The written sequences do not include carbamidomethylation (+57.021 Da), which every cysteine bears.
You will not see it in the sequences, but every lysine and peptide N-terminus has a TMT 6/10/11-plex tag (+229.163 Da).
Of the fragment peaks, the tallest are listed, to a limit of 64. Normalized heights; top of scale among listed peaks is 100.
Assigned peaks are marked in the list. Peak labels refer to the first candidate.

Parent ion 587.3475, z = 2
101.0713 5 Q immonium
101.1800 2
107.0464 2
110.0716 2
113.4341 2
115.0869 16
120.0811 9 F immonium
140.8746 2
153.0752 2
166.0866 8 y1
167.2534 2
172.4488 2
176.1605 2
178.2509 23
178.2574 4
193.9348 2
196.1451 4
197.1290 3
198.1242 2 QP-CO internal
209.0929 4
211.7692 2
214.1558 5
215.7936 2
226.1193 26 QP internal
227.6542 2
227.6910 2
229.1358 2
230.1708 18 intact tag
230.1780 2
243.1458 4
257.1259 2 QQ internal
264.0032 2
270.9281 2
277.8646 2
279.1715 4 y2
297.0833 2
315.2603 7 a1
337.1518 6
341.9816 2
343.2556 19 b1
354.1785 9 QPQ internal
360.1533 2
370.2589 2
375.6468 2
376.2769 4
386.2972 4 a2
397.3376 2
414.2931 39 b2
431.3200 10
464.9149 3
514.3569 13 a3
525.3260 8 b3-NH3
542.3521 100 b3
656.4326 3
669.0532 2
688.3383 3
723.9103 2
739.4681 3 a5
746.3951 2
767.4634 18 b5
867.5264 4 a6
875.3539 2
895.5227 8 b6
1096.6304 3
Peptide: LAQPQQLF (0.98)
Modified residues: only the fixed ones; Calculated monoisotopic mass: 1172.6756 Da; Mass error: +4.1 ppm; Backbone bonds with an ion: 6 of 7; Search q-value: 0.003; Neutral mass: 1172.680 Da; Termini: one end was not made by the enzyme; Residues the ladder does not order: P4-Q5

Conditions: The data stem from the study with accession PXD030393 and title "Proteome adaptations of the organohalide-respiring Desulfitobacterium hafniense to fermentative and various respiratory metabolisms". The sample was prepared from Desulfitobacterium hafniense DCB-2. Sample details: strain: DCB-2; material: cells; extract: OFF-Gel peptide fraction; fraction: 04. The proteins were cleaved with trypsin. Recorded with HCD fragmentation (instrument: Orbitrap Fusion Lumos).